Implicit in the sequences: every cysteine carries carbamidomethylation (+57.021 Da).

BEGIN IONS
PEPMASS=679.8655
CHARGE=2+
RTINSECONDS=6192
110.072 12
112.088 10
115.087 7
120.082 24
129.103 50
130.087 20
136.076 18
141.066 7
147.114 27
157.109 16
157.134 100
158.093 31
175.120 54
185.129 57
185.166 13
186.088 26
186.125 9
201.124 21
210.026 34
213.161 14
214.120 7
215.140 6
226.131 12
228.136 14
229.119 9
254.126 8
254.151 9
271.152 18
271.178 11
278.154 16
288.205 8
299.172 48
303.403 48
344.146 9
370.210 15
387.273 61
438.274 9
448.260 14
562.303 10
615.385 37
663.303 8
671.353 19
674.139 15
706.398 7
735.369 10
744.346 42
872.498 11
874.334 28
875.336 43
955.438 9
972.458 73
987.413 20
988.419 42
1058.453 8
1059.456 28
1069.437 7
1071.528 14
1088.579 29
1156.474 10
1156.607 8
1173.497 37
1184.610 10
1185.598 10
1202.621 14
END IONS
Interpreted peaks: 175.120: y1 | 288.205: y2 | 387.273: y3 | 615.385: y5 | 1088.579: y9 | 1202.621: y10 | 271.152: b2 | 744.346: b6 | 972.458: b8 | 1071.528: b9 | 1184.610: b10 | 157.109: y1-H2O | 158.093: y1-NH3 | 271.178: y2-NH3 | 1185.598: y10-NH3 | 254.126: b2-NH3 | 955.438: b8-NH3 | 671.353: p-NH3(2+) | 344.146: int(DLD) | 112.088: imm R-NH3 | 120.082: imm F
Top candidate: RNPNFDLDVLR
Confidence: almost certain, 99%
Other contenders: -
Modifications: none
Molecular formula: C59H95N19O18
Calculated monoisotopic mass: 1357.7102 Da
Error: +4.6 ppm
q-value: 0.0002
Protein: Large ribosomal subunit protein uL29m (mRpL47, Q8T3V6)
Residues: 234-244
Observed mass: 1357.716 Da
Order not fixed by the main ion series: P3-D6, L7-D8

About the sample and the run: The sample was sourced from Drosophila melanogaster. Enzyme used for proteolysis: trypsin. MS/MS fragmentation: HCD.